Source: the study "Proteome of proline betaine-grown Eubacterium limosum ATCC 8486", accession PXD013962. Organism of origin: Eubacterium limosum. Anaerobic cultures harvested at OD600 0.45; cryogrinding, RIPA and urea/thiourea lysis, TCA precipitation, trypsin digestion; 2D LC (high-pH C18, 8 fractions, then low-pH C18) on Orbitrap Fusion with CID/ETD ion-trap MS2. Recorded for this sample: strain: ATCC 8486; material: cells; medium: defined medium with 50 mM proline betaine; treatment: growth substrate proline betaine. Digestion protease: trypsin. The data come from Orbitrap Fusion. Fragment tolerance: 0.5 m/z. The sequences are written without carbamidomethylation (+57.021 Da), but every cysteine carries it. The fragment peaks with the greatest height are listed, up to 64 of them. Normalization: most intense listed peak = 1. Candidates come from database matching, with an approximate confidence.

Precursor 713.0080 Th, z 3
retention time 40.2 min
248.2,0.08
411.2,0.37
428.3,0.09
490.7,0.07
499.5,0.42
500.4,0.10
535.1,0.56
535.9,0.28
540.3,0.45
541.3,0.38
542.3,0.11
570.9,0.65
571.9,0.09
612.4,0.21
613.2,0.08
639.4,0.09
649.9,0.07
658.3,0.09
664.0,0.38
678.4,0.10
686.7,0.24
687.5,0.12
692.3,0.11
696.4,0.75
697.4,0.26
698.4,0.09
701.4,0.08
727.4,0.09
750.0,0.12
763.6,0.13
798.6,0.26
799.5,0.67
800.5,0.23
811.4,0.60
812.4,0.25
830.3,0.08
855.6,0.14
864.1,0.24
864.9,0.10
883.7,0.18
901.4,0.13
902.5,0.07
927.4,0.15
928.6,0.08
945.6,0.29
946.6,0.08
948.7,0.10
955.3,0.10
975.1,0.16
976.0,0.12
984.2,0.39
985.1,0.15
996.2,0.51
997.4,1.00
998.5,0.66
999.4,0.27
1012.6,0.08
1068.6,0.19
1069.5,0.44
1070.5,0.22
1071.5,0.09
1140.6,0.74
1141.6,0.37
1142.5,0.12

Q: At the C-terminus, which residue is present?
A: K (lysine).

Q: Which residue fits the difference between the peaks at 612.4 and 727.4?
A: The residue matching the gap of 115.0 is aspartate (D), residue mass 115.0.

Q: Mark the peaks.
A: 248.2 -> y2, 411.2 -> y3, 540.3 -> y4, 639.4 -> y5, 696.4 -> y6, 811.4 -> y7, 997.4 -> y8, 1068.6 -> y9, 763.6 -> y14^2, 855.6 -> y16^2, 948.7 -> y18^2, 984.2 -> y19^2, 428.3 -> b5, 612.4 -> b7, 727.4 -> b8, 927.4 -> b10, 1069.5 -> b12, 535.1 -> b12^2, 1140.6 -> b13, 664.0 -> b14^2, 750.0 -> b16^2, 799.5 -> b17^2, 864.1 -> b18^2, 945.6 -> b19^2, 996.2 -> b20^2, 975.1 -> y19-H2O^2, 490.7 -> b11-H2O^2, 499.5 -> b11^2 or y8^2, 613.2 -> b7 13C, 697.4 -> y6 13C, 812.4 -> y7 13C, 928.6 -> b10 13C, 1070.5 -> b12 13C, 1141.6 -> b13 13C

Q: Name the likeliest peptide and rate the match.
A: GIADALADAEAAAWDGVEYTK
Confidence: secure

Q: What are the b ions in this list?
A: b5, b7, b8, b10, b12, b13, b14, b16, b17, b18, b19 and b20.

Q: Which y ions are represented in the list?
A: y2, y3, y4, y5, y6, y7, y8, y9, y14, y16, y18 and y19.